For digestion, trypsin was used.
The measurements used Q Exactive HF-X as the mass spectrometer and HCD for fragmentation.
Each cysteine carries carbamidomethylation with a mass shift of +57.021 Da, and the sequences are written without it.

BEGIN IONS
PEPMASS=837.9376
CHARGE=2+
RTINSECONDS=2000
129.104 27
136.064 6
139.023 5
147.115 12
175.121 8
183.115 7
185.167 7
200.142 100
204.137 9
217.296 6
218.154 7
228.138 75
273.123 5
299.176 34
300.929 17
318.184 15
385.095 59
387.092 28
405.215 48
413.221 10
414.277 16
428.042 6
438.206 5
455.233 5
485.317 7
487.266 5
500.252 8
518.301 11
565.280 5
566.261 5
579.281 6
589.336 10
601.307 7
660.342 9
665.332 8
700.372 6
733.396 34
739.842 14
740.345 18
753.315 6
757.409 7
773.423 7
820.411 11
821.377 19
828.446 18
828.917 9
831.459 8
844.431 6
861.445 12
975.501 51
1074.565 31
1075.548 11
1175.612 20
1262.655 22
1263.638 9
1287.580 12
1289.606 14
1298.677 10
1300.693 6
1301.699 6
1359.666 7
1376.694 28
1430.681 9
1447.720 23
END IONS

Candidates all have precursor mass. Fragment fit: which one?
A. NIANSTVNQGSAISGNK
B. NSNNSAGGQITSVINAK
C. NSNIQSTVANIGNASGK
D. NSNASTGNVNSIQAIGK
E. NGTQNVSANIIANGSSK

A; NIANSTVNQGSAISGNK. For the b and y ions, the match counts are 17 for A, 2 for B, 3 for C, 3 for D and 2 for E.

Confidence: 99%
Ions assigned: 129.10 y1-18, 147.12 y1, 200.14 a2, 228.14 b2, 273.12 int. ANS, 299.18 b3, 318.18 y3, 405.22 y4, 413.22 b4, 500.25 b5, 518.30 y5, 589.34 y6, 601.31 b6, 700.37 b7, 733.40 y8, 828.92 precursor-18^2, 844.43 y9-17, 861.45 y9, 975.50 y10, 1074.57 y11, 1175.61 y12, 1262.66 y13, 1359.67 y14-17, 1376.69 y14, 1447.72 y15